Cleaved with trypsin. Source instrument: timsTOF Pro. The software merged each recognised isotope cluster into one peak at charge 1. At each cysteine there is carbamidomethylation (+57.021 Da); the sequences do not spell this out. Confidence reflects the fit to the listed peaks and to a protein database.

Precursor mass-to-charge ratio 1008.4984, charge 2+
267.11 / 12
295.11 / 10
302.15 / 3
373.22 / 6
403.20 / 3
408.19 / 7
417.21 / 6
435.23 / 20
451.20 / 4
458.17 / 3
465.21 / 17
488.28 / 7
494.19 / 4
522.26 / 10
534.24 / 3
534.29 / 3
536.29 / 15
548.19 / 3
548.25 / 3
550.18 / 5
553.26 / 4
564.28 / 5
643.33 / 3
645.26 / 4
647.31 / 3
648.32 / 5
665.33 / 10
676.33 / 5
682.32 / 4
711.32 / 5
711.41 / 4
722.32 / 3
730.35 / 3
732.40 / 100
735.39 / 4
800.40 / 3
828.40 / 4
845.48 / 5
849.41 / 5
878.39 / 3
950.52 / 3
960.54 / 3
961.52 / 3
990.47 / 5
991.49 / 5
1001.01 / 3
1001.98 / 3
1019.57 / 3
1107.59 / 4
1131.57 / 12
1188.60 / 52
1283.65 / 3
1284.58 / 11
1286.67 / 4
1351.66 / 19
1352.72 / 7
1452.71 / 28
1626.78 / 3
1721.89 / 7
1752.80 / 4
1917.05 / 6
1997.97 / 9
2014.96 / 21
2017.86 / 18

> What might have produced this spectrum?
YMIGVTYGGDNIPLSPYR [99%]

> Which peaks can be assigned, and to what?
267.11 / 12 a2
295.11 / 10 b2
302.15 / 3 ?
373.22 / 6 ?
403.20 / 3 ?
408.19 / 7 b3
417.21 / 6 ?
435.23 / 20 y3
451.20 / 4 ?
458.17 / 3 ?
465.21 / 17 b4
488.28 / 7 ?
494.19 / 4 ?
522.26 / 10 y4
534.24 / 3 ?
534.29 / 3 ?
536.29 / 15 a5
548.19 / 3 ?
548.25 / 3 ?
550.18 / 5 ?
553.26 / 4 ?
564.28 / 5 b5
643.33 / 3 ?
645.26 / 4 ?
647.31 / 3 b6-H2O
648.32 / 5 ?
665.33 / 10 b6
676.33 / 5 y12++
682.32 / 4 ?
711.32 / 5 ?
711.41 / 4 ?
722.32 / 3 ?
730.35 / 3 ?
732.40 / 100 y6
735.39 / 4 ?
800.40 / 3 a7
828.40 / 4 b7
845.48 / 5 y7
849.41 / 5 ?
878.39 / 3 ?
950.52 / 3 ?
960.54 / 3 ?
961.52 / 3 ?
990.47 / 5 ?
991.49 / 5 ?
1001.01 / 3 ?
1001.98 / 3 ?
1019.57 / 3 ?
1107.59 / 4 ?
1131.57 / 12 y10
1188.60 / 52 y11
1283.65 / 3 ?
1284.58 / 11 b12
1286.67 / 4 ?
1351.66 / 19 y12
1352.72 / 7 ?
1452.71 / 28 y13
1626.78 / 3 ?
1721.89 / 7 y16
1752.80 / 4 ?
1917.05 / 6 ?
1997.97 / 9 ?
2014.96 / 21 ?
2017.86 / 18 ?

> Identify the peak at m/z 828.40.
The peak at m/z 828.40 belongs to b7, i.e. the first 7 residues (YMIGVTY), charge 1+.

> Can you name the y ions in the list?
y3, y4, y6, y7, y10, y11, y12, y13 and y16.

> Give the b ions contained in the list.
b2, b3, b4, b5, b6, b7 and b12.